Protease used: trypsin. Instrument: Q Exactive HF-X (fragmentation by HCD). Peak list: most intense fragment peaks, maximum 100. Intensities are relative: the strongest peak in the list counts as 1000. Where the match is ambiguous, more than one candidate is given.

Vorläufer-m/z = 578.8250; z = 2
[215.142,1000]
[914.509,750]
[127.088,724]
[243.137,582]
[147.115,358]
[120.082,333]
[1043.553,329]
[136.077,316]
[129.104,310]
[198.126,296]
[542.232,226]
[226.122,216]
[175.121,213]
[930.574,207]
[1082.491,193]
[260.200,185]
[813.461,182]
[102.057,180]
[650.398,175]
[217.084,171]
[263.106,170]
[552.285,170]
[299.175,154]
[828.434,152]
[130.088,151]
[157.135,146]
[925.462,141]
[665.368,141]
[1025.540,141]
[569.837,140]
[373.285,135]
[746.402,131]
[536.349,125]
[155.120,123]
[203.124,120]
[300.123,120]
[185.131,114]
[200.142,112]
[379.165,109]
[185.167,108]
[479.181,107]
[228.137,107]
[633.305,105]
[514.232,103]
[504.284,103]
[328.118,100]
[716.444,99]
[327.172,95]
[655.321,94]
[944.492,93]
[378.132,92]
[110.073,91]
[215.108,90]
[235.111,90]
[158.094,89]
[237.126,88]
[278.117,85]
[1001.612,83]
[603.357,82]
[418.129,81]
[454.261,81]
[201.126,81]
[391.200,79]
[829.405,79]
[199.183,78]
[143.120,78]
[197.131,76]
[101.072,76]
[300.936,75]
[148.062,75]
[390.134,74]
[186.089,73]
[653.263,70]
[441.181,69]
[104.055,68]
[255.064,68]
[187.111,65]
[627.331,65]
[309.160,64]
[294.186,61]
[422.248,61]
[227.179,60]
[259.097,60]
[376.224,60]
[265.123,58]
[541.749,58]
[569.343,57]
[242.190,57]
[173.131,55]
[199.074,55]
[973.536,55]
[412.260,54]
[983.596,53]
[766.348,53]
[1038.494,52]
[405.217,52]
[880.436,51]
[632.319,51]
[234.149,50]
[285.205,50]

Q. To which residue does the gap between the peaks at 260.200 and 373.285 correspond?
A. Gap: 113.085 | Match: leucine or isoleucine (L/I) | Residue mass: 113.084

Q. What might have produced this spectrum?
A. IETYNYILK
Confidence in the match: 99%

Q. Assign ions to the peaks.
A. immonium E = 102.057, y1-H2O+ = 129.104, y1-NH3+ = 130.088, immonium Y = 136.077, y1+ = 147.115, a2+ = 215.142, y2-H2O+ = 242.190, b2+ = 243.137, y2+ = 260.200, y3+ = 373.285, int(TYN) = 379.165, int(NYI) = 391.200, int(YNY) = 441.181, int(NYIL) = 504.284, y4+ = 536.349, int(TYNY) = 542.232, y5+ = 650.398, b6-H2O+ = 766.348, y6+ = 813.461, y7+ = 914.509, y8-H2O+ = 1025.540, y8+ = 1043.553
Probable second peptide in the scan: LANILKVEEE, 2+, precursor 579.33. Ions: y1+ = 148.062, b2+ = 185.131, b3+ = 299.175, b4+ = 412.260, y6+ = 746.402, y8+ = 973.536